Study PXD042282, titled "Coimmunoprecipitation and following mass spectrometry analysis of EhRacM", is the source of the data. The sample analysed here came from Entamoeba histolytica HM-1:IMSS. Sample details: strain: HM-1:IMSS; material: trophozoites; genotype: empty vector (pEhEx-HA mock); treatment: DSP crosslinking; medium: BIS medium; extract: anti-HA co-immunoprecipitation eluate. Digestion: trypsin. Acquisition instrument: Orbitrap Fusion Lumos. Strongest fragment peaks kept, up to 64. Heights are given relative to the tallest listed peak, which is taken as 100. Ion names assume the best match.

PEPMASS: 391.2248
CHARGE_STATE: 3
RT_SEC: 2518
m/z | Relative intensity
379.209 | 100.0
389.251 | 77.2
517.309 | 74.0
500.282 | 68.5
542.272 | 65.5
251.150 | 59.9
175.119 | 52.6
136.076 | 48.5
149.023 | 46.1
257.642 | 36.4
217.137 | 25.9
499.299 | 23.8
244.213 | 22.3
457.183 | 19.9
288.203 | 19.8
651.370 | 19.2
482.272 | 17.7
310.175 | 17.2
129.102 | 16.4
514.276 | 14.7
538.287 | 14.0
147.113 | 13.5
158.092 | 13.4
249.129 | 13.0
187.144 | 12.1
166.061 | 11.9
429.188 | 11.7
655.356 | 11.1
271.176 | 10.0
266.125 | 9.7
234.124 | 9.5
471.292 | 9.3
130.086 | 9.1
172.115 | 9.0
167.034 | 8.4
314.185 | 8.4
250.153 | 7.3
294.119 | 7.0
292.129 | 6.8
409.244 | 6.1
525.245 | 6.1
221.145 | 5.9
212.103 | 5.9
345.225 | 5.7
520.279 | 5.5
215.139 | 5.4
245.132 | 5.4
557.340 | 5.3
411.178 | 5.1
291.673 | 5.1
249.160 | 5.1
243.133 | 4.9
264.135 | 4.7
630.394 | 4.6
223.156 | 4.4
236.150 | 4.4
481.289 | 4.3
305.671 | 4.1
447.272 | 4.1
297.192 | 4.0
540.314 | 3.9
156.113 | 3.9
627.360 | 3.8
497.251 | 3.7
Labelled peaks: 175.119 y1, 288.203 y2, 389.251 y3, 517.309 y4, 630.394 y5, 251.150 b2, 379.209 b3, 542.272 b4, 655.356 b5, 158.092 y1-NH3, 271.176 y2-NH3, 499.299 y4-H2O, 500.282 y4-NH3, 250.153 y4-H2O(2+), 525.245 b4-NH3, 223.156 a2, 514.276 a4, 627.360 a5, 187.144 internal-TL-CO, 215.139 internal-TL, 264.135 internal-QY-CO, 266.125 internal-HQ, 292.129 internal-QY, 429.188 internal-HQY, 136.076 immonium Y
Peptide: IHQYLQTLR (confidence 0.99)
Modifications: none | From protein: p-glycoprotein 6, putative (EHI_081130, B1N3U1) | Protein positions: 271-279 | Neutral mass: 1170.653 Da | Residues whose order the peaks leave open: I1-H2